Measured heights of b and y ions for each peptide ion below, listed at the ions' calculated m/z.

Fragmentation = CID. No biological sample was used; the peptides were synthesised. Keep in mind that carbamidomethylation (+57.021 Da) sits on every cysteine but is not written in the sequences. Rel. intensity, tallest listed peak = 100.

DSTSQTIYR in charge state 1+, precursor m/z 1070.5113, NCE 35
304.114: 0.11 (b3)
338.182: 0.65 (y2)
391.146: 0.10 (b4)
451.266: 1.01 (y3)
519.205: 0.57 (b5)
552.314: 0.90 (y4)
620.252: 1.26 (b6)
680.373: 1.38 (y5)
733.336: 0.86 (b7)
767.405: 2.48 (y6)
868.452: 2.31 (y7)
896.400: 0.31 (b8)
955.484: 100.00 (y8)

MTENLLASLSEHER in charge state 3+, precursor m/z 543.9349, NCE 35
175.119: 0.61 (y1)
221.114: 0.68 (y3(2+))
233.095: 5.65 (b2)
285.635: 0.31 (y4(2+))
304.162: 1.22 (y2)
329.151: 1.84 (y5(2+))
362.138: 0.82 (b3)
385.693: 1.44 (y6(2+))
429.209: 5.28 (y7(2+))
441.220: 3.06 (y3)
464.728: 8.98 (y8(2+))
476.181: 0.91 (b4)
521.270: 16.52 (y9(2+))
570.263: 5.57 (y4)
577.812: 7.12 (y10(2+))
589.265: 3.38 (b5)
634.833: 19.70 (y11(2+))
657.295: 9.29 (y5)
663.822: 0.92 (b12(2+))
699.355: 90.53 (y12(2+))
702.349: 1.68 (b6)
728.343: 0.83 (b13(2+))
749.878: 100.00 (y13(2+))
770.379: 1.82 (y6)
773.386: 0.62 (b7)
857.411: 3.90 (y7)
860.418: 0.86 (b8)
928.448: 3.71 (y8)
973.502: 0.33 (b9)
1041.532: 1.08 (y9)
1060.534: 0.14 (b10)
1154.616: 0.22 (y10)
1189.577: 0.04 (b11)
1268.659: 0.07 (y11)

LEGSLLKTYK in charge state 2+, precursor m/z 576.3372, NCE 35
243.134: 19.03 (b2)
300.155: 5.34 (b3)
310.176: 2.94 (y2)
371.229: 2.90 (b7(2+))
383.247: 1.03 (y6(2+))
387.187: 2.77 (b4)
411.224: 13.57 (y3)
426.763: 0.82 (y7(2+))
455.274: 55.32 (y8(2+))
500.271: 4.54 (b5)
519.795: 29.49 (y9(2+))
539.319: 17.69 (y4)
613.356: 4.61 (b6)
652.403: 16.87 (y5)
741.451: 4.09 (b7)
765.487: 14.66 (y6)
842.498: 3.67 (b8)
852.519: 5.21 (y7)
909.540: 100.00 (y8)
1005.562: 12.39 (b9)
1038.583: 7.01 (y9)